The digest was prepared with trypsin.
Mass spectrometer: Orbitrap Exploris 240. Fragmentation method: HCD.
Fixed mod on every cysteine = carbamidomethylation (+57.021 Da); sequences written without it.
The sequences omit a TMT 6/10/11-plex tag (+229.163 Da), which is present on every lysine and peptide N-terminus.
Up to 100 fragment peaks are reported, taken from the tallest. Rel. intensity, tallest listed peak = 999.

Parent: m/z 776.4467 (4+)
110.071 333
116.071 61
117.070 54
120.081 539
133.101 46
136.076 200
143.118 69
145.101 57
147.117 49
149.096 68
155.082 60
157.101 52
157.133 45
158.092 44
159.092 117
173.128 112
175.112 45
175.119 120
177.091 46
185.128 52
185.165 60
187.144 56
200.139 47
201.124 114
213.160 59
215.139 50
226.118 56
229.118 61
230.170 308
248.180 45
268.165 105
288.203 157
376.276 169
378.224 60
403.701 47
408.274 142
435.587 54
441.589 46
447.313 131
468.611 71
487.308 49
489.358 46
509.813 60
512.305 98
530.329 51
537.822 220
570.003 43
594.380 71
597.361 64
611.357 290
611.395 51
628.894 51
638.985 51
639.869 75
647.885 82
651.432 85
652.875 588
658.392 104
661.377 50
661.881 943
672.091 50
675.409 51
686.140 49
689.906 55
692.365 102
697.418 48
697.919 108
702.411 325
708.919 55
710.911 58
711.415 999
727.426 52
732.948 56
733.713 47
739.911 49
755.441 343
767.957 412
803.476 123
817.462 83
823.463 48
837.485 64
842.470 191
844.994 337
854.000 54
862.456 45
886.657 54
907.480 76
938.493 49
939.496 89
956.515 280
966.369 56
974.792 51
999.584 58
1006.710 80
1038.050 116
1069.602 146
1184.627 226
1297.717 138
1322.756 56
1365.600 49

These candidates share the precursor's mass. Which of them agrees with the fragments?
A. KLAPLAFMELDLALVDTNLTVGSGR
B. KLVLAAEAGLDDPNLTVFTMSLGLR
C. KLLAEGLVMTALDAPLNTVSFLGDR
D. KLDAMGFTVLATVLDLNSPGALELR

KLDAMGFTVLATVLDLNSPGALELR, option D.

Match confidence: very strong, 99%
Peak labels: immonium F (120.08) | PG internal (155.08) | LA-CO internal (157.13) | y1-NH3 (158.09) | TV-CO internal (173.13) | y1 (175.12) | LA internal (185.13) | VL-CO internal (185.17) | TV internal (201.12) | VL internal (213.16) | PGA internal (226.12) | LD internal (229.12) | cleaved tag (230.17) | y2 (288.20) | y7++ (378.22) | b3++ (408.27) | y4 (530.33) | b6++ (537.82) | b7++ (611.36) | b8-H2O++ (652.88) | y6 (658.39) | b8++ (661.88) | b9-H2O++ (702.41) | b9++ (711.42) | y7 (755.44) | b10++ (767.96) | b11++ (803.48) | y8 (842.47) | b12-H2O++ (844.99) | b12++ (854.00) | y9-NH3 (939.50) | y9 (956.52) | y10 (1069.60) | y11 (1184.63) | y12 (1297.72) | b8 (1322.76)